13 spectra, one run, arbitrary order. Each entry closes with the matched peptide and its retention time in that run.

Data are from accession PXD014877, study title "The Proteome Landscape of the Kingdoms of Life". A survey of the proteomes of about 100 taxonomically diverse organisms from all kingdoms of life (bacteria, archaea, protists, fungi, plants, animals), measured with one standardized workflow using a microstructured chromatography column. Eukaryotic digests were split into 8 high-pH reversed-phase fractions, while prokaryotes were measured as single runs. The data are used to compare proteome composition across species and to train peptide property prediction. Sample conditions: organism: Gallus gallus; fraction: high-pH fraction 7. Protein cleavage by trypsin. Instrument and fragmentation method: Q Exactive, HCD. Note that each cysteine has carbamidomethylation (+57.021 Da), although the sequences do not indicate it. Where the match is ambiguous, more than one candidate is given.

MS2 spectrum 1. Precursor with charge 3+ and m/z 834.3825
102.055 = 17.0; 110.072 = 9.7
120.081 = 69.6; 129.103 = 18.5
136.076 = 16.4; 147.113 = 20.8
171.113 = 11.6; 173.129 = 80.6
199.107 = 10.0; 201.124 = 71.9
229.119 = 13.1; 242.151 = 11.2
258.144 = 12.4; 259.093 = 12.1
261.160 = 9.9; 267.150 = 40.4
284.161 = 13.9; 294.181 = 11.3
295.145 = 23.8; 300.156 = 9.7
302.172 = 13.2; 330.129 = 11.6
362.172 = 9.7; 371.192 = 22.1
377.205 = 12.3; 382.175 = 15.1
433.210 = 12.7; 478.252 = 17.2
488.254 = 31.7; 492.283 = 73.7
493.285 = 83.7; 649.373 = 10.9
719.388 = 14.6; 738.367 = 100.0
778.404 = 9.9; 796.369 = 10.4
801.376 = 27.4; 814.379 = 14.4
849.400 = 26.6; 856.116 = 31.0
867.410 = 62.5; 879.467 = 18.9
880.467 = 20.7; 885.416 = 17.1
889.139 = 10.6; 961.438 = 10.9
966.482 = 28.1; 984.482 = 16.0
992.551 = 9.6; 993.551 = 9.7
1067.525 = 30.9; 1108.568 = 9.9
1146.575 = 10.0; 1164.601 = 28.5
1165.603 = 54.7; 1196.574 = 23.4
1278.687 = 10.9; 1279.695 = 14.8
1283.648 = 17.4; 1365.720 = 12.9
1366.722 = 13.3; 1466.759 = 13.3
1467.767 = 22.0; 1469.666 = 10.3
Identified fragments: {"147.113": "y1 +K", "377.205": "y3 +TE", "478.252": "y4 +T", "738.367": "y6 +PY", "867.410": "y7 +E", "966.482": "y8 +V", "1067.525": "y9 +T", "1196.574": "y10 +E", "1469.666": "y13 +GSE", "295.145": "b2 +FF", "382.175": "b3 +S", "814.379": "b7", "961.438": "b8 +F", "129.103": "y1-H2O", "258.144": "y2-H2O", "849.400": "y7-H2O", "796.369": "b7-H2O", "267.150": "a2", "362.172": "internal PTY", "433.210": "internal FSPT", "102.055": "imm(E)", "120.081": "imm(F)", "136.076": "imm(Y)"}
Ranked matches:
* FFSPTYAFAGSEETVEPYTTEK	high
Retention time: 154.1 min

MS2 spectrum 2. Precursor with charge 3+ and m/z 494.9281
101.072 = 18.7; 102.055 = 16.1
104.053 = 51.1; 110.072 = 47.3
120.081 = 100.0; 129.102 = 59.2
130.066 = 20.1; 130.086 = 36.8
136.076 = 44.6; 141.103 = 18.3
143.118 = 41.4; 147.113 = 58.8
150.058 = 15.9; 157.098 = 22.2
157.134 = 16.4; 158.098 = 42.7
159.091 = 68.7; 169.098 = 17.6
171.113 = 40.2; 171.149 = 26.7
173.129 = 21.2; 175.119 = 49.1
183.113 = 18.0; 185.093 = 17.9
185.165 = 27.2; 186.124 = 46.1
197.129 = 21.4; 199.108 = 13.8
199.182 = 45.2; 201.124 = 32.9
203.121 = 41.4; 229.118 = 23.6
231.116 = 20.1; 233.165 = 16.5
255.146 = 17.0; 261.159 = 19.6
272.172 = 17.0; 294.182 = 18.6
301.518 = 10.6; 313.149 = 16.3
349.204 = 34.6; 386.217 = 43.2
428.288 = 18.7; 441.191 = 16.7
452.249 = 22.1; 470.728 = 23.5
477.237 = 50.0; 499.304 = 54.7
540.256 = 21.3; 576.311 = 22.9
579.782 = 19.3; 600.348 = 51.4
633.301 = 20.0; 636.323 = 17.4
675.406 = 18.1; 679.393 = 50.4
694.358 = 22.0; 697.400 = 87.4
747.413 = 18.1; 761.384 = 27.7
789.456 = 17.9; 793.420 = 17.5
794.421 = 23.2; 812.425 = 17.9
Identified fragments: {"175.119": "y1 +R", "272.172": "y2 +P", "386.217": "y3 +N", "499.304": "y4 +I", "600.348": "y5 +T", "697.400": "y6 +P", "349.204": "y6++", "812.425": "y7 +D", "255.146": "y2-NH3", "679.393": "y6-H2O", "794.421": "y7-H2O", "441.191": "b5-H2O", "540.256": "b6-H2O", "159.091": "imm(W)"}
Ranked matches:
* GGSWAVIDPTINPR	high
Retention time: 130.5 min

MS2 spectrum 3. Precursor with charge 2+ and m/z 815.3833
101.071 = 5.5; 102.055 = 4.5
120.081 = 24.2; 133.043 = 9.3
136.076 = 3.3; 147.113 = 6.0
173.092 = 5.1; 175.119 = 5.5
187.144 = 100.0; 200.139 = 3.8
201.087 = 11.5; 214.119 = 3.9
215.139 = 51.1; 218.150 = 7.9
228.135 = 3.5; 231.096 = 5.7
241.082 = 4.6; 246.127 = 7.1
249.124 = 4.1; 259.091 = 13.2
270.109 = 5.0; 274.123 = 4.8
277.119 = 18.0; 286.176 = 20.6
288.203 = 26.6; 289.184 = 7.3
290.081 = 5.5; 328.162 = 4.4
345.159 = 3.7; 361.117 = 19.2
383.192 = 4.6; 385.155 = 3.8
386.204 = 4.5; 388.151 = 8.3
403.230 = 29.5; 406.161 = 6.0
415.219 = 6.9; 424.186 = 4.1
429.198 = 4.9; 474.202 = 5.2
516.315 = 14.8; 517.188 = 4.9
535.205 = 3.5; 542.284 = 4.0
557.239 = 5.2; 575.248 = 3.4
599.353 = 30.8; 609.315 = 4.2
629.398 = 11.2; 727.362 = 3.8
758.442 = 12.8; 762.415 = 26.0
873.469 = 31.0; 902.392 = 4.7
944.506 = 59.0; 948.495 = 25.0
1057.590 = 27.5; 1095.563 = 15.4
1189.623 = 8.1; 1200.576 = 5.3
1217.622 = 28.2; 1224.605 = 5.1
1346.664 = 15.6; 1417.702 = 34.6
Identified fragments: {"175.119": "y1 +R", "288.203": "y2 +L", "403.230": "y3 +D", "599.353": "y5 +PV", "762.415": "y6 +Y", "948.495": "y7 +W", "1095.563": "y8 +F", "1224.605": "y9 +E", "259.091": "b2 +EE", "406.161": "b3 +F", "535.205": "b4 +E", "386.204": "y3-NH3", "241.082": "b2-H2O", "388.151": "b3-H2O", "517.188": "b4-H2O", "102.055": "a1", "231.096": "a2", "424.186": "internal FEF", "120.081": "imm(F)", "136.076": "imm(Y)"}
Ranked matches:
* EEFEFWYPVDLR	high
Retention time: 174.2 min

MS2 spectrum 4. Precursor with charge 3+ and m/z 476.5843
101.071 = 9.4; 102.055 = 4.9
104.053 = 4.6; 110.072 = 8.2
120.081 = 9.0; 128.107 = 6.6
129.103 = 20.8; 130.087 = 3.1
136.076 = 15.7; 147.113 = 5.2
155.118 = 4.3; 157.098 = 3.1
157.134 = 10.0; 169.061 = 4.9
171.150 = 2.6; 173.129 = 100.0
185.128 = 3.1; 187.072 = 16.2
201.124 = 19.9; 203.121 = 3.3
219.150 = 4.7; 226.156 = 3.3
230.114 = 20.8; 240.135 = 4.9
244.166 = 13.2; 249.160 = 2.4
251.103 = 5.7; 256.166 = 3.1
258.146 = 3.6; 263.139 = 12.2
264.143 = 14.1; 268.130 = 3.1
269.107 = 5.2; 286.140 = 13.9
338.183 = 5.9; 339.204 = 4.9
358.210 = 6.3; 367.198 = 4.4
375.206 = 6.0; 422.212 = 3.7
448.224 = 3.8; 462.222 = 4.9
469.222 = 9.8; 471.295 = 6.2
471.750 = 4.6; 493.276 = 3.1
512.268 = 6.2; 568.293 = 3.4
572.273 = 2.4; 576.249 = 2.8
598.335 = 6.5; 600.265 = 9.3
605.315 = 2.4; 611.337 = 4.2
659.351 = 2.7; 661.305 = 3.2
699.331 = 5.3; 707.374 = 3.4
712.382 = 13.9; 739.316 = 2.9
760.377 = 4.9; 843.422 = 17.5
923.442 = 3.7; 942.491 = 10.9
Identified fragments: {"147.113": "y1 +K", "244.166": "y2 +P", "375.206": "y3 +M", "512.268": "y4 +H", "611.337": "y5 +V", "712.382": "y6 +T", "843.422": "y7 +M", "422.212": "y7++", "942.491": "y8 +V", "471.750": "y8++", "201.124": "b2 +TV", "129.103": "y1-H2O", "130.087": "y1-NH3", "226.156": "y2-H2O", "605.315": "y11-H2O++", "173.129": "a2", "157.098": "internal GV", "169.061": "internal EG-H2O", "187.072": "internal EG", "256.166": "internal GVV", "268.130": "internal VEG-H2O", "269.107": "internal HM", "286.140": "internal VEG", "338.183": "internal TVH", "469.222": "internal MTVH", "102.055": "imm(E)", "104.053": "imm(M)", "110.072": "imm(H)"}
Ranked matches:
* TVEGVVMTVHMPK	high
Retention time: 110.0 min

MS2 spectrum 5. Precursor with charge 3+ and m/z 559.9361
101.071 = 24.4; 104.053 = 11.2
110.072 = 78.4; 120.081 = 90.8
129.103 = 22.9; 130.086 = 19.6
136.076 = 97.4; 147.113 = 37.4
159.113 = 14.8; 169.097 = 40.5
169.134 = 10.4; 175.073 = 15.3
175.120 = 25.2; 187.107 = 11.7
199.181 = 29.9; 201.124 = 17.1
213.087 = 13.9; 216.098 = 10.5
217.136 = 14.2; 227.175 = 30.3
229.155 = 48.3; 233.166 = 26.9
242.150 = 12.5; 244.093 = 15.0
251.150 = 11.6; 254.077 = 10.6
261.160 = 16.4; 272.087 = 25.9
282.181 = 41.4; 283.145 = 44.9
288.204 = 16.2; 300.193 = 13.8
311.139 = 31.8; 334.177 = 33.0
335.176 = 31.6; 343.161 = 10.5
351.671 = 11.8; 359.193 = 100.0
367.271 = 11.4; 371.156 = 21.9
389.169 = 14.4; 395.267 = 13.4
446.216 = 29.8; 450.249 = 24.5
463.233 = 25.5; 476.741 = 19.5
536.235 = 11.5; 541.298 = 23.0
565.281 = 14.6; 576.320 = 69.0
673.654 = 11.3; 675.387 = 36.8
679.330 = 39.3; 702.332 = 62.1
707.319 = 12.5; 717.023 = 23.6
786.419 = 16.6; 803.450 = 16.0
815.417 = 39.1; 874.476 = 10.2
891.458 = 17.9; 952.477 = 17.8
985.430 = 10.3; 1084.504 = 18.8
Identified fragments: {"147.113": "y1 +K", "335.176": "y3 +GM", "463.233": "y4 +Q", "576.320": "y5 +I", "675.387": "y6 +V", "803.450": "y7 +Q", "311.139": "b2 +YF", "129.103": "y1-H2O", "130.086": "y1-NH3", "786.419": "y7-NH3", "283.145": "a2", "343.161": "internal DQV", "101.071": "imm(Q)", "104.053": "imm(M)", "120.081": "imm(F)", "136.076": "imm(Y)"}
Ranked matches:
* YFYTNADQVIQGMK	high
Retention time: 132.5 min

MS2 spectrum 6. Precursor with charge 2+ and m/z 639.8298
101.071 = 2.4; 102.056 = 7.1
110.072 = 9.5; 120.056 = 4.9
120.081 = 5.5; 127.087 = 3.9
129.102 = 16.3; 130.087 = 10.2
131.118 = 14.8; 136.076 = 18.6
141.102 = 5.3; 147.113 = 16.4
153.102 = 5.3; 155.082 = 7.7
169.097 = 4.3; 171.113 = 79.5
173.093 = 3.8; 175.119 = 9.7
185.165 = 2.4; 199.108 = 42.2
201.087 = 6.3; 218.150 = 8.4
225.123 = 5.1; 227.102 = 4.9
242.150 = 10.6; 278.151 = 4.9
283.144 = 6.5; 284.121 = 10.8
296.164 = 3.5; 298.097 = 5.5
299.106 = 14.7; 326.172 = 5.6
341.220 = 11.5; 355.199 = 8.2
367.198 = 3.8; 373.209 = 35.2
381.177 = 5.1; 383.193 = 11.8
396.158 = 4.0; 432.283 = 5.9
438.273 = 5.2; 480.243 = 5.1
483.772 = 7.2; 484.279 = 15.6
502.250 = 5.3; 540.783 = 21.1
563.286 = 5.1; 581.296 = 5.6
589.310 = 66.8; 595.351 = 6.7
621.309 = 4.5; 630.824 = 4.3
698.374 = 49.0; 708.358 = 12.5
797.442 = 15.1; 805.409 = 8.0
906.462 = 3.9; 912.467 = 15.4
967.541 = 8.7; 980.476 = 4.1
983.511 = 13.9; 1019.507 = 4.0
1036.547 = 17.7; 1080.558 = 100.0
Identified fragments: {"147.113": "y1 +K", "373.209": "y3 +PE", "502.250": "y4 +E", "698.374": "y6 +PV", "797.442": "y7 +V", "912.467": "y8 +D", "983.511": "y9 +A", "1080.558": "y10 +P", "540.783": "y10++", "589.310": "y11++ +P", "199.108": "b2 +TP", "296.164": "b3 +P", "367.198": "b4 +A", "581.296": "b6 +DV", "906.462": "b9 +PVE", "129.102": "y1-H2O", "130.087": "y1-NH3", "355.199": "y3-H2O", "278.151": "b3-H2O", "563.286": "b6-H2O", "171.113": "a2", "630.824": "prec-H2O++", "141.102": "internal PA-CO", "169.097": "internal PA", "227.102": "internal EP", "326.172": "internal PVE", "381.177": "internal PPAD", "383.193": "internal PADV", "480.243": "internal PPADV", "102.056": "imm(E)"}
Ranked matches:
* TPPADVPVEPEK	high
Retention time: 68.3 min

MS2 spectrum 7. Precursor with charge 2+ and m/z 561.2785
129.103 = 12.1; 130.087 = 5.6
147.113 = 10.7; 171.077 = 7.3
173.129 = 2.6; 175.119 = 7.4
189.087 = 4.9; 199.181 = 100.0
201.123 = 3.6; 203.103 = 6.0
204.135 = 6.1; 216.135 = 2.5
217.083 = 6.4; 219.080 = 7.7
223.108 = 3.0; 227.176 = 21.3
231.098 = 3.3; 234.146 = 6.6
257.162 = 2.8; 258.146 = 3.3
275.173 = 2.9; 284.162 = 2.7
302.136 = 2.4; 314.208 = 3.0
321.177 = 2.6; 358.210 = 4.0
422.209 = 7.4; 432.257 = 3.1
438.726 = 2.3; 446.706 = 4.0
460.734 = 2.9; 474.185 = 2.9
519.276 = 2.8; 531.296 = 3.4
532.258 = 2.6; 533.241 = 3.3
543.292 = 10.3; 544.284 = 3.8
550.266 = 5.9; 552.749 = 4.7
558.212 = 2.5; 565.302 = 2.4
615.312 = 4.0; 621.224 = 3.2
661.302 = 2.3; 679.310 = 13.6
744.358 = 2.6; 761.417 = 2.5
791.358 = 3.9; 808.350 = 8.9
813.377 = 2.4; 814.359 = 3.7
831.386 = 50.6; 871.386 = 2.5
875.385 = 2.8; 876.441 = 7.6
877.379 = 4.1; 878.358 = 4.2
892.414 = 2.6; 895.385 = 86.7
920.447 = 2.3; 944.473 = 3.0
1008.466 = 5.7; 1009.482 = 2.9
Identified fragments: {"147.113": "y1 +K", "275.173": "y2 +Q", "422.209": "y3 +M[Oxidation]", "550.266": "y4 +Q", "679.310": "y5 +E", "808.350": "y6 +E", "895.385": "y7 +S", "1008.466": "y8 +I", "227.176": "b2 +LI", "314.208": "b3 +S", "129.103": "y1-H2O", "130.087": "y1-NH3", "257.162": "y2-H2O", "258.146": "y2-NH3", "358.210": "y3-CH4SO", "532.258": "y4-H2O", "533.241": "y4-NH3", "615.312": "y5-CH4SO", "661.302": "y5-H2O", "744.358": "y6-CH4SO", "831.386": "y7-CH4SO", "877.379": "y7-H2O", "878.358": "y7-NH3", "944.473": "y8-CH4SO", "199.181": "a2", "173.129": "internal IS-CO", "189.087": "internal SE-CO", "201.123": "internal IS", "217.083": "internal SE", "474.185": "internal SEEQ"}
Ranked matches:
* LISEEQM[Oxidation]QK	high
Retention time: 30.0 min

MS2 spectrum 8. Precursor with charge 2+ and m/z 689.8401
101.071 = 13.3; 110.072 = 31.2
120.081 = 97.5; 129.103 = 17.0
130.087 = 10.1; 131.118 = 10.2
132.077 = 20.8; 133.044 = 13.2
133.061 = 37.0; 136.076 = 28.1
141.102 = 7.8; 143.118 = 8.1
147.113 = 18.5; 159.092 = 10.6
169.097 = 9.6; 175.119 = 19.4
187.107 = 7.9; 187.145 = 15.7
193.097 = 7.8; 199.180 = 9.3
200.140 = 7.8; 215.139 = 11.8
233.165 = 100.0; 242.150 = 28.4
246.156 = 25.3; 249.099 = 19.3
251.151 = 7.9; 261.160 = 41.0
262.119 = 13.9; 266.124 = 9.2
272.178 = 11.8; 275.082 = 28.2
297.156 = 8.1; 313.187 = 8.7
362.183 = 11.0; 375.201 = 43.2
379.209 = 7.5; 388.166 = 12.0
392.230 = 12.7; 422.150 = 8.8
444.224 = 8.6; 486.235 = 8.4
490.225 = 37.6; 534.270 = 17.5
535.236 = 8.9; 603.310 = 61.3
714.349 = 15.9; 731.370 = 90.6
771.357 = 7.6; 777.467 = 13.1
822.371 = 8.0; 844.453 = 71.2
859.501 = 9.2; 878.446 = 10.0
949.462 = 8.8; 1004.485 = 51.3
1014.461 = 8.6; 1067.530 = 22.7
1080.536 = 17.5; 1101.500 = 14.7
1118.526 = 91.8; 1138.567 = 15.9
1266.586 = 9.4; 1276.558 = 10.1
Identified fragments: {"175.119": "y1 +R", "246.156": "y2 +A", "490.225": "y4 +DE", "603.310": "y5 +L", "731.370": "y6 +Q", "844.453": "y7 +L", "1118.526": "y9 +NC", "261.160": "b2 +LF", "375.201": "b3 +N", "535.236": "b4 +C", "1004.485": "b8", "714.349": "y6-NH3", "1101.500": "y9-NH3", "233.165": "a2", "242.150": "internal LQ", "262.119": "internal FN", "275.082": "internal NC", "388.166": "internal NCL", "422.150": "internal FNC", "101.071": "imm(Q)", "120.081": "imm(F)", "133.044": "imm(C(cam))"}
Ranked matches:
* LFNCLQLDEAR	high
Retention time: 120.2 min

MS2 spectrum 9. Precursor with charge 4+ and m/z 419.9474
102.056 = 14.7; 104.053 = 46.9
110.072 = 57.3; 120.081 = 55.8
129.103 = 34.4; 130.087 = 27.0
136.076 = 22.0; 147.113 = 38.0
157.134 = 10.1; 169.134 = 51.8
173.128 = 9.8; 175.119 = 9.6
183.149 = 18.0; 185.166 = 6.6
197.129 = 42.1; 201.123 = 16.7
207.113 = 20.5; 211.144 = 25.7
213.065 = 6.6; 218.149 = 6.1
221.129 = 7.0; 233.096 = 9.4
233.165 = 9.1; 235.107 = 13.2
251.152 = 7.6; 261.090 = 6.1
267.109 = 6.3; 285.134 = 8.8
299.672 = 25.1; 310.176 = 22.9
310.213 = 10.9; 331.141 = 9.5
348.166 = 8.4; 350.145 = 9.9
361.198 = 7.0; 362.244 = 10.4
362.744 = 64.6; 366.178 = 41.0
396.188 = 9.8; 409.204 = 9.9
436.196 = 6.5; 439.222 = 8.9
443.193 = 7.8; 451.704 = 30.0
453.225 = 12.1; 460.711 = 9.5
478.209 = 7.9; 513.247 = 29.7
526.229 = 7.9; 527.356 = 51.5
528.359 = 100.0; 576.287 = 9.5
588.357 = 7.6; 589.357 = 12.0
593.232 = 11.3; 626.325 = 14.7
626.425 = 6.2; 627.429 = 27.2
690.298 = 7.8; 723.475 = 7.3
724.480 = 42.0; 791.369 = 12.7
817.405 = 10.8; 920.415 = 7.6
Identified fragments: {"147.113": "y1 +K", "310.176": "y2 +Y", "439.222": "y3 +E", "576.287": "y4 +H", "791.369": "y6 +TN", "396.188": "y6++", "920.415": "y7 +E", "460.711": "y7++", "526.229": "y8++ +M", "366.178": "b3 +DLH", "513.247": "b4 +F", "626.325": "b5 +L", "129.103": "y1-H2O", "130.087": "y1-NH3", "451.704": "y7-H2O++", "348.166": "b3-H2O", "201.123": "a2", "102.056": "imm(E)", "104.053": "imm(M)", "110.072": "imm(H)", "120.081": "imm(F)", "136.076": "imm(Y)"}
Ranked matches:
* DLHFLMETNHEYK	high
Retention time: 105.4 min

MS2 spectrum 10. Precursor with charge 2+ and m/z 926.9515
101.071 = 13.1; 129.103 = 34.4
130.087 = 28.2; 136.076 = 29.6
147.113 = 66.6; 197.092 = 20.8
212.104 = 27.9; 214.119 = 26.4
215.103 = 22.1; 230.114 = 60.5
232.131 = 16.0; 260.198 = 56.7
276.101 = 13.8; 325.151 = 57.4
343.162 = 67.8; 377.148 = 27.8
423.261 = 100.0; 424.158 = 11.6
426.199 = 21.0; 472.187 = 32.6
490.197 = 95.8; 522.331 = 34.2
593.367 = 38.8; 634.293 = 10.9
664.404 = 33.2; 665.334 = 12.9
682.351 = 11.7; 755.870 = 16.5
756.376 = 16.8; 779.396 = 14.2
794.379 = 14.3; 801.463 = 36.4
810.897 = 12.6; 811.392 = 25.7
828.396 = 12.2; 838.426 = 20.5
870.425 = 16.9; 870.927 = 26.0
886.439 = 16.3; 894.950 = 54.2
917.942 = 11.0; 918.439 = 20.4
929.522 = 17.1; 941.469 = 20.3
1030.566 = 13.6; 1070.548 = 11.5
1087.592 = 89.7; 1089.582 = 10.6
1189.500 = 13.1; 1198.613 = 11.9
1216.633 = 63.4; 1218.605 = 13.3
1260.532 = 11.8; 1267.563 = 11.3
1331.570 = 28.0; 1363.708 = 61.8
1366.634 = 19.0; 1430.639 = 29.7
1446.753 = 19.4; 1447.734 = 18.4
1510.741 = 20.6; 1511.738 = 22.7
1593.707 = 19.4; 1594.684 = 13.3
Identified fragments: {"147.113": "y1 +K", "260.198": "y2 +L", "423.261": "y3 +Y", "522.331": "y4 +V", "593.367": "y5 +A", "664.404": "y6 +A", "801.463": "y7 +H", "929.522": "y8 +Q", "1030.566": "y9 +T", "1087.592": "y10 +G", "1216.633": "y11 +E", "1363.708": "y12 +F", "682.351": "y12++", "1510.741": "y13 +M[Oxidation]", "755.870": "y13++", "870.425": "y15++ +TQ", "215.103": "b2 +[Acetyl]-AT", "343.162": "b3 +Q", "490.197": "b4 +M[Oxidation]", "1189.500": "b10", "1260.532": "b11 +A", "1331.570": "b12 +A", "1430.639": "b13 +V", "1593.707": "b14 +Y", "129.103": "y1-H2O", "130.087": "y1-NH3", "1198.613": "y11-H2O", "810.897": "y14-H2O++", "811.392": "y14-NH3++", "838.426": "y15-CH4SO++", "197.092": "b2-H2O", "325.151": "b3-H2O", "426.199": "b4-CH4SO", "472.187": "b4-H2O", "1366.634": "b13-CH4SO", "894.950": "prec-CH4SO++", "917.942": "prec-H2O++", "918.439": "prec-NH3++", "212.104": "internal TQ-H2O", "230.114": "internal TQ", "276.101": "internal QM[Oxidation]", "377.148": "internal TQM[Oxidation]", "424.158": "internal M[Oxidation]FE", "101.071": "imm(Q)", "136.076": "imm(Y)", "756.376": "y13++ iso1", "870.927": "y15++ iso1", "1511.738": "y13 iso1"}
Ranked matches:
* [Acetyl]-ATQM[Oxidation]FEGTQHAAVYLK	high
Retention time: 107.1 min

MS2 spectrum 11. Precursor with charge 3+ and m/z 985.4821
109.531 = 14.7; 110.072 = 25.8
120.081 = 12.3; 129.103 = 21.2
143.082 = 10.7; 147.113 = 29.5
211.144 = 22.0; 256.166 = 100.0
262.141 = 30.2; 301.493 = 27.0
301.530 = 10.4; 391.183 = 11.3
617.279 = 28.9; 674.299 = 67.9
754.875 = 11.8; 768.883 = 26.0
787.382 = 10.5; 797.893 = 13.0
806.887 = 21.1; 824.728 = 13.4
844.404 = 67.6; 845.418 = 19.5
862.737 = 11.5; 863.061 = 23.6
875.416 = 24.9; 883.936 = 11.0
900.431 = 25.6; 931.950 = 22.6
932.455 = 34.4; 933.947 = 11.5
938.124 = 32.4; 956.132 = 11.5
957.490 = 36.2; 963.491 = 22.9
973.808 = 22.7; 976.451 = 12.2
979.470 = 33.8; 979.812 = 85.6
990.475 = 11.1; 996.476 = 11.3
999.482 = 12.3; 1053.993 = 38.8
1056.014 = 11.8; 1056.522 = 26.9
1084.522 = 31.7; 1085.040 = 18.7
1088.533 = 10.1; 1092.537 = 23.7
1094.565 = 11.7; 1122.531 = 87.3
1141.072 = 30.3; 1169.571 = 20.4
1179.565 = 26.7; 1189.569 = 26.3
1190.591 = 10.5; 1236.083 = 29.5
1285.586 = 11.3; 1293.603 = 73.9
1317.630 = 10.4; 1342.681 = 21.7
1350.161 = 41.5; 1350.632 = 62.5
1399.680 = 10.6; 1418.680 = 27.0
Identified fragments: {"147.113": "y1 +K", "262.141": "y2 +D", "391.183": "y3 +E", "617.279": "y5 +PE", "674.299": "y6 +G", "787.382": "y7 +L", "844.404": "y8 +G", "957.490": "y9 +L", "1088.533": "y10 +M", "1189.569": "y11 +T", "1317.630": "y12 +Q", "1418.680": "y13 +T", "806.887": "y15++ +GH", "875.416": "y16++ +H", "931.950": "y17++ +L", "996.476": "y18++ +E", "1053.993": "y19++ +D", "1122.531": "y20++ +H", "1236.083": "y22++ +NL", "1293.603": "y23++ +D", "1350.161": "y24++ +L", "900.431": "y24+++", "938.124": "y25+++ +L", "143.082": "b2 +AA", "256.166": "b3 +L", "963.491": "b9", "1092.537": "b10 +E", "1342.681": "b12 +LH", "1399.680": "b13 +G", "768.883": "b14++ +H", "933.947": "b17++ +TQT", "999.482": "b18++ +M", "1056.014": "b19++ +L", "1084.522": "b20++ +G", "1141.072": "b21++ +L", "1169.571": "b22++ +G", "129.103": "y1-H2O", "797.893": "y15-H2O++", "990.475": "b18-H2O++", "979.470": "prec-H2O+++", "979.812": "prec-NH3+++", "110.072": "imm(H)", "932.455": "y17++ iso1", "1056.522": "b19++ iso1"}
Ranked matches:
* AALLDNLHDELHGHTQTMLGLGPEEDK	high
Retention time: 145.6 min

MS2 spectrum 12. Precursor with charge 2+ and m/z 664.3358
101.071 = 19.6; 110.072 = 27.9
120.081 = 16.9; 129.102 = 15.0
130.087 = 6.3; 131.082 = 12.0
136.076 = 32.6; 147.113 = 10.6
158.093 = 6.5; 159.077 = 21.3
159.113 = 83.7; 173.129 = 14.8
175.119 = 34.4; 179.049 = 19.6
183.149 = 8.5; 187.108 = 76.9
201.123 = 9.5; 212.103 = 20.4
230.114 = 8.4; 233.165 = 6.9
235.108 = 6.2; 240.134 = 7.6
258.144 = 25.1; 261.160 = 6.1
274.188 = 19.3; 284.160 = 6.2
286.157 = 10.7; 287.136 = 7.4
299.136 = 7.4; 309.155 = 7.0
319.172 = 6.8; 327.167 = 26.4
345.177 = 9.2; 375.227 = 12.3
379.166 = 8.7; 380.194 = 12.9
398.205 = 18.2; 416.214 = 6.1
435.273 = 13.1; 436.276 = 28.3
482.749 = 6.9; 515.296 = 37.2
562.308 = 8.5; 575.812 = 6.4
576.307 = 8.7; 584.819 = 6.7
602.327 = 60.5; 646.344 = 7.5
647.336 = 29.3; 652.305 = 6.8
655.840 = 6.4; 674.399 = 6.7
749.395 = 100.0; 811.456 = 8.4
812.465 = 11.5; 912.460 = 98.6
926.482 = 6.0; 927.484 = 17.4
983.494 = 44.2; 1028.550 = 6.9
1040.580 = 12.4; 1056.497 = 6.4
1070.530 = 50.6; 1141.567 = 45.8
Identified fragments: {"175.119": "y1 +R", "319.172": "y3 +SG", "515.296": "y5 +PV", "602.327": "y6 +S", "749.395": "y7 +F", "912.460": "y8 +Y", "983.494": "y9 +A", "1070.530": "y10 +S", "1141.567": "y11 +A", "187.108": "b2 +SV", "258.144": "b3 +A", "345.177": "b4 +S", "416.214": "b5 +A", "158.093": "y1-NH3", "240.134": "b3-H2O", "327.167": "b4-H2O", "398.205": "b5-H2O", "159.113": "a2", "212.103": "internal ASA-H2O", "230.114": "internal ASA", "235.108": "internal AY", "284.160": "internal SPV", "120.081": "imm(F)", "136.076": "imm(Y)"}
Ranked matches:
* SVASAYFSPVSGR	high
Looks chimeric with: SAQLDHIWVTR/2 at m/z 663.35, with b2 159.077, b3 287.136, b6 652.305, y5 674.399, y6 811.456, y7 926.482
Retention time: 97.2 min

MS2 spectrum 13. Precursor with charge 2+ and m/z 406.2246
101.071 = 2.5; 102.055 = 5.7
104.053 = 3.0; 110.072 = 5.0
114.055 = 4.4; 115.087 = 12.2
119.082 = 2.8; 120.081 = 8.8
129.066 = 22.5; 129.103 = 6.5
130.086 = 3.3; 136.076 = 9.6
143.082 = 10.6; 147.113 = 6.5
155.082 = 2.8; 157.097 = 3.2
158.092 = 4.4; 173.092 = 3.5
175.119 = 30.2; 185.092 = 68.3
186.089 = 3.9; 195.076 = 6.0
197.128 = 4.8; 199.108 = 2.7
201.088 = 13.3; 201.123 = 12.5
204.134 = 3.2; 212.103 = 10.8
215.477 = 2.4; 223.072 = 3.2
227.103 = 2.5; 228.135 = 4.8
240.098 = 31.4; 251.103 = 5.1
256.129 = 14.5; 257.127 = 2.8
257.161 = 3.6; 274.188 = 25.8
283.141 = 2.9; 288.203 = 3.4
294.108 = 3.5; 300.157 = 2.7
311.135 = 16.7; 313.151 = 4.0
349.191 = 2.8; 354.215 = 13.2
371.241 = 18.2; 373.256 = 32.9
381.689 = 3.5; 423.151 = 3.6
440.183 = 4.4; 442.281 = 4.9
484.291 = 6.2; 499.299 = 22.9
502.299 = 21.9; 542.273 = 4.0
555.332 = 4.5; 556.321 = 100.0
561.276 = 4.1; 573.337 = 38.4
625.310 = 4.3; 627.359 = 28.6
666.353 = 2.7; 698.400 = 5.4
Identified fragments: {"175.119": "y1 +R", "274.188": "y2 +V", "371.241": "y3 +P", "442.281": "y4 +A", "499.299": "y5 +G", "556.321": "y6 +G", "627.359": "y7 +A", "698.400": "y8 +A", "114.055": "b1 +[Acetyl]-A", "185.092": "b2 +A", "256.129": "b3 +A", "313.151": "b4 +G", "158.092": "y1-NH3", "257.161": "y2-NH3", "354.215": "y3-NH3", "157.097": "a2", "228.135": "a3", "101.071": "internal AG-CO", "115.087": "internal AA-CO", "129.066": "internal AG", "143.082": "internal AA", "186.089": "internal AGG", "197.128": "internal PV", "257.127": "internal AAGG", "283.141": "internal GGAP"}
Ranked matches:
* [Acetyl]-AAAGGAPVR	high
Retention time: 45.3 min